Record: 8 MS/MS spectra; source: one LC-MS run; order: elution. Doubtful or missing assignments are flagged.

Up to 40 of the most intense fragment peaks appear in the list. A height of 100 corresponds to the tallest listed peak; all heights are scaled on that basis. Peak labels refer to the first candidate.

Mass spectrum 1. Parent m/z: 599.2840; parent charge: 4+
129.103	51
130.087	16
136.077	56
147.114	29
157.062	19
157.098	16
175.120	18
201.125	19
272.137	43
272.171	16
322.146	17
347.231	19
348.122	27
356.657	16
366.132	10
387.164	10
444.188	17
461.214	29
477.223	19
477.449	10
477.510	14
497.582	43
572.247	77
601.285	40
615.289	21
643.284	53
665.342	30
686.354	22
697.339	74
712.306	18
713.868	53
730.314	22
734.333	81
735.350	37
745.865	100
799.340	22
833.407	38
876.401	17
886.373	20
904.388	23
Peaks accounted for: [(147.114, "y1 +K"), (347.231, "y3 +SI"), (697.339, "y13^2+"), (745.865, "y14^2+ +P"), (497.582, "y14^3+"), (272.137, "b2 +RN(deam)"), (387.164, "b3 +D"), (444.188, "b4 +G"), (572.247, "b5 +Q"), (643.284, "b6 +A"), (322.146, "b6^2+"), (730.314, "b7 +S"), (904.388, "b9 +SS"), (712.306, "b21^3+"), (129.103, "y1-18"), (130.087, "y1-17"), (665.342, "y13-64^2+"), (713.868, "y14-64^2+"), (356.657, "b7-18^2+"), (799.340, "b8-18"), (886.373, "b9-18"), (615.289, "a6"), (201.125, "int. SI")]
First choice: RN(deam)DGQASSSPPSESM(ox)GQAKDSIK
Match confidence: 0.90
Runners-up: RN(deam)DGQASSSPP(ox)SESMGQAKDSIK - 0.05
These differ only in where the modification sits.
Mods: deamidation on N2 and oxidation on M15
Precursor mass error: +12.7 ppm

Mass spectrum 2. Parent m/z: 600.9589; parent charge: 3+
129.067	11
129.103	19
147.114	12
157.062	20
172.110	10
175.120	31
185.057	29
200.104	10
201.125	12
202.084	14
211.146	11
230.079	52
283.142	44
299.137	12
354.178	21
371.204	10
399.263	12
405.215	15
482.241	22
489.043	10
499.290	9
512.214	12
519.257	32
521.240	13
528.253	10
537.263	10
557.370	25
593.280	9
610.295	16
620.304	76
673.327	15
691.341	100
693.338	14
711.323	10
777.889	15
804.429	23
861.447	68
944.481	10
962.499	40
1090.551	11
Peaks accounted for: [(175.120, "y1 +R"), (405.215, "y3 +TE"), (519.257, "y4 +N"), (620.304, "y5 +T"), (691.341, "y6 +A"), (804.429, "y7 +L"), (861.447, "y8 +G"), (962.499, "y9 +T"), (1090.551, "y10 +Q"), (230.079, "b2 +NN(deam)"), (512.214, "b5 +PGQ"), (673.327, "y6-18"), (944.481, "y9-18"), (777.889, "y15-17^2+"), (202.084, "a2"), (299.137, "a3"), (172.110, "int. QA-28"), (200.104, "int. QA"), (283.142, "int. PGQ"), (354.178, "int. PGQA"), (482.241, "int. PGQAQ"), (610.295, "int. PGQAQQ")]
First choice: NN(deam)PGQAQQTGLATNTER
Match confidence: 0.55
Runners-up: N(deam)NPGQAQQTGLATNTER - 0.40
These differ only in where the modification sits.

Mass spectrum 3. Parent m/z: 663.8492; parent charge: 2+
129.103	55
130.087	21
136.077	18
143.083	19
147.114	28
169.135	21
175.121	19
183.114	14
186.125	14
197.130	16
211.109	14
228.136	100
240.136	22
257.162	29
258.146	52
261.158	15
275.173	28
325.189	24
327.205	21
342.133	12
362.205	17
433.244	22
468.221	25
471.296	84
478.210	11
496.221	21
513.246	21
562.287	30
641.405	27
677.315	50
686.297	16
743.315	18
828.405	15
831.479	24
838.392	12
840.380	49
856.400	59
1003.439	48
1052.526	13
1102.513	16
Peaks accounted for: [(147.114, "y1 +K"), (275.173, "y2 +Q"), (471.296, "y4 +PV"), (641.405, "y6 +GL"), (831.479, "y7 +W(kyn)"), (143.083, "b2 +AA"), (496.221, "b5 +ESH"), (686.297, "b6 +W(kyn)"), (743.315, "b7 +G"), (856.400, "b8 +L"), (1052.526, "b10 +PV"), (129.103, "y1-18"), (130.087, "y1-17"), (257.162, "y2-18"), (258.146, "y2-17"), (478.210, "b5-18"), (838.392, "b8-18"), (468.221, "b9-18^2+"), (828.405, "a8"), (169.135, "int. PV-28"), (197.130, "int. PV"), (228.136, "int. VQ"), (325.189, "int. PVQ")]
First choice: AAESHW(kyn)GLPVQK
Match confidence: 0.90
Mods: oxidation to kynurenine on W6
Precursor mass error: +8.3 ppm

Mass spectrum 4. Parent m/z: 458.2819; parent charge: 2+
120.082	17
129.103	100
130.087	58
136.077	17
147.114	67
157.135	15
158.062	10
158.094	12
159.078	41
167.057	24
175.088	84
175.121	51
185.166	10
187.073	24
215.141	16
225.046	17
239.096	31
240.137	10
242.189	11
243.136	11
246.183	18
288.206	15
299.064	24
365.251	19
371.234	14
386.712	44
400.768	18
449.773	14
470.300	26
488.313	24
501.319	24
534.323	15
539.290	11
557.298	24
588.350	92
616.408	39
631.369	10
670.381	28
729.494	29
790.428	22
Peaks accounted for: [(147.114, "y1 +K"), (246.183, "y2 +V"), (488.313, "y4 +EI"), (616.408, "y5 +K"), (729.494, "y6 +L"), (365.251, "y6^2+"), (400.768, "y7^2+ +A"), (187.073, "b2 +N(deam)A"), (557.298, "b5 +LKE"), (670.381, "b6 +I"), (129.103, "y1-18"), (130.087, "y1-17"), (470.300, "y4-18"), (539.290, "b5-18"), (159.078, "a2"), (449.773, "prec-17^2+"), (371.234, "int. LKE")]
First choice: N(deam)ALKEIVK
Match confidence: 0.99
Mods: deamidation on N1
Precursor mass error: +6.1 ppm

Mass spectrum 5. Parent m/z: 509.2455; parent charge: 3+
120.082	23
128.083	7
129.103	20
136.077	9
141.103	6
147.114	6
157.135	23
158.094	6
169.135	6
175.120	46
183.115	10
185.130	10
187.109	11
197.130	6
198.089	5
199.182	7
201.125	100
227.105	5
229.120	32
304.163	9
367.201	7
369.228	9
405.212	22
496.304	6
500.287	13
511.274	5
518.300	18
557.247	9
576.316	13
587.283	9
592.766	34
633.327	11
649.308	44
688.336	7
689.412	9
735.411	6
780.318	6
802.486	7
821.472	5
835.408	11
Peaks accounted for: [(175.120, "y1 +R"), (304.163, "y2 +E"), (405.212, "y3 +T"), (518.300, "y4 +L"), (633.327, "y5 +D"), (557.247, "y9^2+"), (592.766, "y10^2+ +A"), (649.308, "y11^2+ +L"), (229.120, "b2 +DL"), (158.094, "y1-17"), (500.287, "y4-18"), (201.125, "a2"), (157.135, "int. LA-28"), (185.130, "int. LA")]
First choice: DLLASQNEDLTER and a sodium ion in place of a proton (+21.982 Da), position not fixed by the fragments
Match confidence: 0.90

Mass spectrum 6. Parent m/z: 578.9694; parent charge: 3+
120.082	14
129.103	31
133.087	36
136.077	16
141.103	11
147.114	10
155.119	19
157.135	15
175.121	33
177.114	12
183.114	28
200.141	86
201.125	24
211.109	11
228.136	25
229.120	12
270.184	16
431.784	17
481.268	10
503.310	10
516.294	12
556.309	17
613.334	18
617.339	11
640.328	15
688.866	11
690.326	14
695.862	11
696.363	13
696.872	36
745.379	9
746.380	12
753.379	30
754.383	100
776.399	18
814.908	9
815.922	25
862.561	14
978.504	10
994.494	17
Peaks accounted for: [(175.121, "y1 +R"), (516.294, "y4 +NLN"), (617.339, "y5 +T"), (994.494, "y8 +P(ox)TY"), (640.328, "y10^2+ +ER"), (696.872, "y11^2+ +I"), (754.383, "y12^2+ +D"), (228.136, "b2 +NL"), (745.379, "y12-18^2+"), (211.109, "b2-17"), (200.141, "a2"), (201.125, "int. LD-28"), (229.120, "int. LD"), (136.077, "Imm-Y")]
First choice: NLDIERP(ox)TYTNLNR
Match confidence: 0.65

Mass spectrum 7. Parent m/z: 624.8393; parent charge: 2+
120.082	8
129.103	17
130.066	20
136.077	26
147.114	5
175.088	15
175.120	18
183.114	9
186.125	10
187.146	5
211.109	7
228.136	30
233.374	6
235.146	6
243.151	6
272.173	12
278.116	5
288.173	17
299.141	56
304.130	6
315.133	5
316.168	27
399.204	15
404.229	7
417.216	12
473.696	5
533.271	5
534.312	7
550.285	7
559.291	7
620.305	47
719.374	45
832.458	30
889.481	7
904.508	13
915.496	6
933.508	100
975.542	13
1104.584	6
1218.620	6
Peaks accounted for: [(175.120, "y1 +R"), (404.229, "y3 +QT"), (533.271, "y4 +E"), (620.305, "y5 +S"), (719.374, "y6 +V"), (832.458, "y7 +L"), (933.508, "y8 +T"), (316.168, "b2 +LW(ox)"), (417.216, "b3 +T"), (915.496, "y8-18"), (559.291, "y9-18^2+"), (399.204, "b3-18"), (288.173, "a2"), (304.130, "int. W(ox)T")]
First choice: LW(ox)TLVSEQTR
Match confidence: 0.75

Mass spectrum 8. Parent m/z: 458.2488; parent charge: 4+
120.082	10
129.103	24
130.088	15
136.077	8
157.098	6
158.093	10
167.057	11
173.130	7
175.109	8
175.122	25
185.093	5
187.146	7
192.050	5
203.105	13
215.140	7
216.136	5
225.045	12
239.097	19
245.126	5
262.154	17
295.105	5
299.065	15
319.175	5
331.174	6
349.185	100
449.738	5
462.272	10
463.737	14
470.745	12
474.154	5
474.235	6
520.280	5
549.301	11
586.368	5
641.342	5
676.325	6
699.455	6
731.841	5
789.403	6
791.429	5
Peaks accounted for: no assignments
First choice: unknown

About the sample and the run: Sample organism: Homo sapiens. Sample conditions: strain: HEK293T; material: cells; genotype: stable expression of C-terminal SFB-tagged SLX4IP; treatment: mitomycin C; dose: 100 ng/ml; time: 24 h; extract: tandem affinity purification (streptavidin and S-protein beads). Protein cleavage by trypsin. The mass spectrometer used was Q Exactive, with HCD as the fragmentation method.